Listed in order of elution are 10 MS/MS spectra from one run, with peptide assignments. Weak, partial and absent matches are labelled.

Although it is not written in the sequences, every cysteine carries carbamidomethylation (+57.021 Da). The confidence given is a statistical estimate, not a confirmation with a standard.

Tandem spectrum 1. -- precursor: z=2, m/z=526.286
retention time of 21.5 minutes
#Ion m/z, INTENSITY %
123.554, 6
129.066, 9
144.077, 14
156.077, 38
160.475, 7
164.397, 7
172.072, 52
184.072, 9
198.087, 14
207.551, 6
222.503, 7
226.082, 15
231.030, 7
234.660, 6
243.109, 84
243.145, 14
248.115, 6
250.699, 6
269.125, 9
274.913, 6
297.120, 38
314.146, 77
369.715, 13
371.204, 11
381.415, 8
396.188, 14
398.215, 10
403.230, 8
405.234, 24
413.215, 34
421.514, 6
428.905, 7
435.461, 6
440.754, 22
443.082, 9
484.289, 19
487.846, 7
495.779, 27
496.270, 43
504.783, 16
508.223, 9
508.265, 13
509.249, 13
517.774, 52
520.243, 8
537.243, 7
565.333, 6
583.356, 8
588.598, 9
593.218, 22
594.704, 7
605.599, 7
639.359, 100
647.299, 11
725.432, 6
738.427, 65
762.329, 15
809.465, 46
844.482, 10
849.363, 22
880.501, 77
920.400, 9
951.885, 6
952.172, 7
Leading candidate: (+43.01)-QAAVIQNKH - probable, 90%
Modified residues: carbamylation on the N-terminus | Bond coverage: 6 of 8
Annotated peaks: 144.077 a1; 156.077 y1; 172.072 b1; 226.082 b2-NH3; 243.109 b2; 243.145 internal-NK; 297.120 b3-NH3; 314.146 b3; 369.715 y6++; 371.204 internal-QNK; 396.188 b4-NH3; 398.215 y3; 405.234 y7++; 413.215 b4; 440.754 y8++; 484.289 internal-IQNK; 508.265 y4-H2O; 509.249 y4-NH3; 517.774 precursor-NH3++; 639.359 y5; 738.427 y6; 809.465 y7; 880.501 y8

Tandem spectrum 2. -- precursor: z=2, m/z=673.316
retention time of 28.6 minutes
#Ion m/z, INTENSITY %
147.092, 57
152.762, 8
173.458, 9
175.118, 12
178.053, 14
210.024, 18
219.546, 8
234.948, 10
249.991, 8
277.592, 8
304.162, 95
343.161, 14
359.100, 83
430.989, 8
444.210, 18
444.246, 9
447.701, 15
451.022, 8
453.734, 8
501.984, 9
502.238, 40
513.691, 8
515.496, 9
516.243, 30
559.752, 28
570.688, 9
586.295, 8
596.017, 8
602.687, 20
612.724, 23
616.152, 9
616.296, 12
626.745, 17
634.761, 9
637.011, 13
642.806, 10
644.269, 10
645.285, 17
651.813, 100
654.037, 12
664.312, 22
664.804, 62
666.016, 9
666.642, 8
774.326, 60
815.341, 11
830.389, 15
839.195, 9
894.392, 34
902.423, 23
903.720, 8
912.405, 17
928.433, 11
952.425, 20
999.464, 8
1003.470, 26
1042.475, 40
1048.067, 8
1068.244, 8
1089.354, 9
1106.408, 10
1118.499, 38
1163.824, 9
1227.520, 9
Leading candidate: (+43.01)-AIDTKEEPDER - probable, 85%
Modified residues: carbamylation on the N-terminus | Bond coverage: 9 of 10
Annotated peaks: 175.118 y1; 304.162 y2; 343.161 b3; 444.210 b4; 502.238 y8++; 516.243 y4; 559.752 y9++; 616.296 y10++; 645.285 y5; 664.312 precursor-H2O++; 664.804 precursor-NH3++; 774.326 y6; 830.389 b7; 902.423 y7; 1003.470 y8; 1042.475 b9; 1118.499 y9

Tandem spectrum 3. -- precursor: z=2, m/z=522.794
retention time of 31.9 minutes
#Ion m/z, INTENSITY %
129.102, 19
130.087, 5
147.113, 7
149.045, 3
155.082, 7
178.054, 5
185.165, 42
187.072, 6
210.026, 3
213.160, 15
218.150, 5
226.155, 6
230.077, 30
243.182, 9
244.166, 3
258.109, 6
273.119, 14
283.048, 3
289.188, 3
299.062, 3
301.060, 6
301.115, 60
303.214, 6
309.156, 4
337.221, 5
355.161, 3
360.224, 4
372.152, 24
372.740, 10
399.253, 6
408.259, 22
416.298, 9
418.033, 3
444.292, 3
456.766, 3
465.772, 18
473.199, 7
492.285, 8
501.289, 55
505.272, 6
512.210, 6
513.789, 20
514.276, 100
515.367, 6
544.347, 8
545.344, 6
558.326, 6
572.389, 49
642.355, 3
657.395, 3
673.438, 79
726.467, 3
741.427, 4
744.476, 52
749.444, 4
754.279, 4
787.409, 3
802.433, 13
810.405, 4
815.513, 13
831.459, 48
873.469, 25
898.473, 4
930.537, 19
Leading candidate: (+43.01)-ADAATGVIRK - probable, 90%
Modified residues: carbamylation on the N-terminus | Bond coverage: 9 of 9
Annotated peaks: 129.102 y1-H2O; 130.087 y1-NH3; 147.113 y1; 185.165 internal-VI-CO; 187.072 internal-DA; 213.160 internal-VI; 230.077 b2; 258.109 internal-DAA; 273.119 a3; 301.115 b3; 303.214 y2; 337.221 y6++; 372.152 b4; 372.740 y7++; 399.253 y8-H2O++; 408.259 y8++; 416.298 y3; 456.766 y9-H2O++; 465.772 y9++; 473.199 b5; 512.210 b6-H2O; 513.789 precursor-H2O++; 514.276 precursor-NH3++; 515.367 y4; 572.389 y5; 673.438 y6; 726.467 y7-H2O; 744.476 y7; 815.513 y8; 898.473 b9; 930.537 y9

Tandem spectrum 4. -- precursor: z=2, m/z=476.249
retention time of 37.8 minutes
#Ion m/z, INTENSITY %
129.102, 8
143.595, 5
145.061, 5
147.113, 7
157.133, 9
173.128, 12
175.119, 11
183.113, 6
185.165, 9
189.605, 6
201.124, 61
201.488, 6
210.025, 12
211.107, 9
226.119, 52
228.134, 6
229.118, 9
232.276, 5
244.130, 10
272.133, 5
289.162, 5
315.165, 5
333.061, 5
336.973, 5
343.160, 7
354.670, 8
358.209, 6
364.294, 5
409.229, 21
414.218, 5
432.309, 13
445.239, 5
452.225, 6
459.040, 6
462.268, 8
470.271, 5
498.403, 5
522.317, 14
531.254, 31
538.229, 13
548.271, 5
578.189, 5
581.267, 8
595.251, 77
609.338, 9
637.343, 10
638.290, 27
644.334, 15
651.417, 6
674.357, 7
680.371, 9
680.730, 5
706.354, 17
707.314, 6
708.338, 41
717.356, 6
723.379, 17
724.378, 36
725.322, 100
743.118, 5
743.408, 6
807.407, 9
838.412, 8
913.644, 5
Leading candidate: DLNFSGK(+43.01)K - likely, 65%
Annotated peaks: 129.102 y1-H2O; 147.113 y1; 201.124 a2; 211.107 b2-H2O; 229.118 b2; 315.165 a3; 343.160 b3; 358.209 y3-NH3; 445.239 y4-NH3; 462.268 y4; 609.338 y5; 706.354 y6-NH3; 723.379 y6

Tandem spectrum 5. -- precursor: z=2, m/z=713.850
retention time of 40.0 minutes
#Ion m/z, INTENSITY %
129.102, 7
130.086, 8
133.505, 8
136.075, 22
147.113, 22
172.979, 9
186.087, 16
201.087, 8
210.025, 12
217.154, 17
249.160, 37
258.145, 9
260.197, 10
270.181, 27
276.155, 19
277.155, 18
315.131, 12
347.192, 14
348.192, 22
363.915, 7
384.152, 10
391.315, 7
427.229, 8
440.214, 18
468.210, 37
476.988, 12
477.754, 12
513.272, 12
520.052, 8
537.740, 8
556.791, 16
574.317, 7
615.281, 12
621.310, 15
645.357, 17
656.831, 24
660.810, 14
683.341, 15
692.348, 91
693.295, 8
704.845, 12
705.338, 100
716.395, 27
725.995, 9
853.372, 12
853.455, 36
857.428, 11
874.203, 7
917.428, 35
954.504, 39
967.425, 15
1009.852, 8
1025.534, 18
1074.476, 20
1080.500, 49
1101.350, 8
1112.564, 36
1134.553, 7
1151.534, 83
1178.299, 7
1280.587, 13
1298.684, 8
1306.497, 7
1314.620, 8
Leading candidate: (+43.01)-AAESATHAANLAEK - likely, 70%
Annotated peaks: 129.102 y1-H2O; 130.086 y1-NH3; 147.113 y1; 186.087 b2; 201.087 internal-AE; 258.145 y2-H2O; 276.155 y2; 315.131 b3; 347.192 y3; 384.152 b4-H2O; 427.229 y8++; 477.754 y9++; 513.272 y10++; 556.791 y11++; 574.317 y5; 621.310 y12++; 645.357 y6; 656.831 y13++; 693.295 b7-H2O; 704.845 precursor-H2O++; 705.338 precursor-NH3++; 716.395 y7; 853.372 b9; 853.455 y8; 954.504 y9; 967.425 b10; 1025.534 y10; 1080.500 b11; 1112.564 y11; 1151.534 b12; 1280.587 b13

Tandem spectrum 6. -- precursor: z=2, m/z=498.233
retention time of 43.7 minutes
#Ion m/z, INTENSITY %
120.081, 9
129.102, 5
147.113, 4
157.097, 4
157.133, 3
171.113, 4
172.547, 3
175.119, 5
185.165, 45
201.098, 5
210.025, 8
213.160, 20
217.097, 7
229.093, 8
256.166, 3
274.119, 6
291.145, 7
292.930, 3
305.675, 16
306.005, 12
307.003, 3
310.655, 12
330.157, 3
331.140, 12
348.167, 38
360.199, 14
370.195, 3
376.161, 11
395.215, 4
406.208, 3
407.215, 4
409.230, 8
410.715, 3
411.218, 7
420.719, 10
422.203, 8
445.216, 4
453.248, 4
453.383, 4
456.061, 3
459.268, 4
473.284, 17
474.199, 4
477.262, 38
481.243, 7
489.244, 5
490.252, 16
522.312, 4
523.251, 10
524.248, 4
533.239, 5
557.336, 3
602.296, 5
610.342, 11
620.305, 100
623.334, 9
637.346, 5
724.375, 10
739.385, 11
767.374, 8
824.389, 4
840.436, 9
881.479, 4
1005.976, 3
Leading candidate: GGGGFPTGW(+31.99)K - probable, 90%
Modified residues: dioxidation on W9 | Bond coverage: 6 of 9
Annotated peaks: 120.081 imm F; 129.102 y1-H2O; 147.113 y1; 201.098 a4; 229.093 b4; 310.655 y5++; 348.167 a5; 376.161 b5; 422.203 y3; 474.199 internal-PTGW(+31.99); 523.251 y4; 602.296 y5-H2O; 620.305 y5; 767.374 y6; 824.389 y7

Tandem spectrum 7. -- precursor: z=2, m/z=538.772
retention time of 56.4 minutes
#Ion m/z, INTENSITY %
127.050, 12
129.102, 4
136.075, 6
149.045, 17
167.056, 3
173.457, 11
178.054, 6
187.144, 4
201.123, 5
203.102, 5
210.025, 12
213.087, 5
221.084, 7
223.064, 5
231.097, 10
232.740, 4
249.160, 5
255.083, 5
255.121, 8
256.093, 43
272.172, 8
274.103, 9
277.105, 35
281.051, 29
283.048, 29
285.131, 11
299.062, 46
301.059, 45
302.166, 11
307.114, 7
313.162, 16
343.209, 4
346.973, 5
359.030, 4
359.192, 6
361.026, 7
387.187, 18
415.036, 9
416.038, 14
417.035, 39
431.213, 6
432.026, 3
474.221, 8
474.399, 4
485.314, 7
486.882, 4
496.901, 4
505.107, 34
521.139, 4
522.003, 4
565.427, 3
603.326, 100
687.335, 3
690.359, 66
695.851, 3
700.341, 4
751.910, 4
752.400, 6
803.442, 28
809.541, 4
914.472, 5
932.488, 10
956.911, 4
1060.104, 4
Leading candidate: (+43.01)-TELSPYAPR - probable, 90%
Modified residues: carbamylation on the N-terminus | Bond coverage: 6 of 8
Annotated peaks: 136.075 imm Y; 256.093 b2-H2O; 272.172 y2; 274.103 b2; 302.166 y5++; 343.209 y3; 359.192 a3; 387.187 b3; 474.221 b4; 603.326 y5; 690.359 y6; 803.442 y7; 914.472 y8-H2O; 932.488 y8

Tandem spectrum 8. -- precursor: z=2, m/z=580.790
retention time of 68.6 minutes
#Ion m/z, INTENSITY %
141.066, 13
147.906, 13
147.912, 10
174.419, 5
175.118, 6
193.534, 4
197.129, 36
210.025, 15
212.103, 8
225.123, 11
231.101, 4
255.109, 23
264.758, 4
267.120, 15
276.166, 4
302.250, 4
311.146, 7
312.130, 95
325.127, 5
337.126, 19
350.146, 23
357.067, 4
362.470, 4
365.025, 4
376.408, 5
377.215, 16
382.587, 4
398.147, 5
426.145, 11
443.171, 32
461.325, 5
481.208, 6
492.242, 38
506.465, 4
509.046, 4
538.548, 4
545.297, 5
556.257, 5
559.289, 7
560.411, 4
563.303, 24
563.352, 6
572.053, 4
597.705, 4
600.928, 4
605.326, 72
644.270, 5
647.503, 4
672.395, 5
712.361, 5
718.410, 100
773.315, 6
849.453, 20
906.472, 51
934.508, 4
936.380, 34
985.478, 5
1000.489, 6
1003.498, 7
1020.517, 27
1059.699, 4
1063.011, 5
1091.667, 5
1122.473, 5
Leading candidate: (+43.01)-PNGMLIDTTR - probable, 85%
Modified residues: carbamylation on the N-terminus | Bond coverage: 9 of 9
Annotated peaks: 141.066 b1; 175.118 y1; 255.109 b2; 276.166 y2; 312.130 b3; 377.215 y3; 426.145 b4-NH3; 443.171 b4; 492.242 y4; 556.257 b5; 605.326 y5; 718.410 y6; 849.453 y7; 906.472 y8; 1003.498 y9-NH3; 1020.517 y9

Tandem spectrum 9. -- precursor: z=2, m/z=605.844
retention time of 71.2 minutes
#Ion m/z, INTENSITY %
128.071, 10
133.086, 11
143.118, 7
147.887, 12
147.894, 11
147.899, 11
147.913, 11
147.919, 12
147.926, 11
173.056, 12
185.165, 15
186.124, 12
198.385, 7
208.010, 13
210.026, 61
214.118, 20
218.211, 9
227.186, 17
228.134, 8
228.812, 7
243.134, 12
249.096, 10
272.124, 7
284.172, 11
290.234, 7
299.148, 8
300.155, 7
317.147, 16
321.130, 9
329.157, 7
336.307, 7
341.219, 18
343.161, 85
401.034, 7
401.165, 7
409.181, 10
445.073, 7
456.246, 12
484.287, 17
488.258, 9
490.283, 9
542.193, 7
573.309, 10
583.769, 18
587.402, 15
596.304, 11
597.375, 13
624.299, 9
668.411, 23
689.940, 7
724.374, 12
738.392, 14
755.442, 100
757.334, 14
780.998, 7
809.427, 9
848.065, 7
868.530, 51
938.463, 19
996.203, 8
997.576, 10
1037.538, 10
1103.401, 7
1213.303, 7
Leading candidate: (+43.01)-GLEISAISLHK - probable, 85%
Modified residues: carbamylation on the N-terminus | Bond coverage: 7 of 10
Annotated peaks: 186.124 a2; 214.118 b2; 284.172 y2; 343.161 b3; 456.246 b4; 484.287 y4; 490.283 y9-H2O++; 596.304 b6-H2O; 597.375 y5; 668.411 y6; 755.442 y7; 868.530 y8; 997.576 y9

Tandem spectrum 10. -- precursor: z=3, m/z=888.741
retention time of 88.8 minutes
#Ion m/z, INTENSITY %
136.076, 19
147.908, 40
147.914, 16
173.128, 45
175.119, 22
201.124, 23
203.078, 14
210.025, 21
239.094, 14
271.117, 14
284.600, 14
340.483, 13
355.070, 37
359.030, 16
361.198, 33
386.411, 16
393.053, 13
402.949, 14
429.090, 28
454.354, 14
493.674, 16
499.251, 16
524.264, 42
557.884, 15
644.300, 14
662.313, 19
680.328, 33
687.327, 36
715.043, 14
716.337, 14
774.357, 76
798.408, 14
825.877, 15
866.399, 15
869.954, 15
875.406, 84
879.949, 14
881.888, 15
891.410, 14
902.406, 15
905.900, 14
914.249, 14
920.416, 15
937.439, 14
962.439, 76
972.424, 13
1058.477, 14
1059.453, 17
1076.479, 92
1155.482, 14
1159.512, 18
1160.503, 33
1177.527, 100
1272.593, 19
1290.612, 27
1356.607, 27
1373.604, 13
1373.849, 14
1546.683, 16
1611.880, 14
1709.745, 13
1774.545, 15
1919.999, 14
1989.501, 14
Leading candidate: SLTTNYWAYDGTLTNSTSYYWR at M+1 - confident, 99%
Modified residues: none | Bond coverage: 14 of 21
Annotated peaks: 136.076 imm Y; 173.128 a2; 175.119 y1; 201.124 b2; 361.198 y2; 499.251 b5-H2O; 524.264 y3; 662.313 b6-H2O; 680.328 b6; 687.327 y4; 716.337 y12-NH3++; 774.357 y5; 866.399 b7; 875.406 y6; 920.416 b8-NH3; 937.439 b8; 962.439 y7; 1058.477 y8-H2O; 1059.453 y8-NH3; 1076.479 y8; 1159.512 y9-H2O; 1160.503 y9-NH3; 1177.527 y9; 1272.593 y10-H2O; 1290.612 y10; 1373.604 b12; 1546.683 y13-NH3; 1709.745 y14-NH3

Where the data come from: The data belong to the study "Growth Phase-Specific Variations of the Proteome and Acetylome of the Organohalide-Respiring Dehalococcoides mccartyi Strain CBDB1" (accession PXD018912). The sample was sourced from Dehalococcoides mccartyi CBDB1. Urea lysis with freeze/thaw and sonication, DTT/IAA, trypsin digestion, C18 desalting; acetyl-lysine peptides enriched with PTMScan antibody beads; nanoLC C18 100 min gradient, Orbitrap Fusion or Q Exactive HF, HCD data-dependent acquisition. Recorded for this sample: strain: CBDB1; material: cells; medium: carbonate-buffered synthetic medium with acetate, hydrogen and 1,2,3-trichlorobenzene. Proteins were subjected to digestion with trypsin.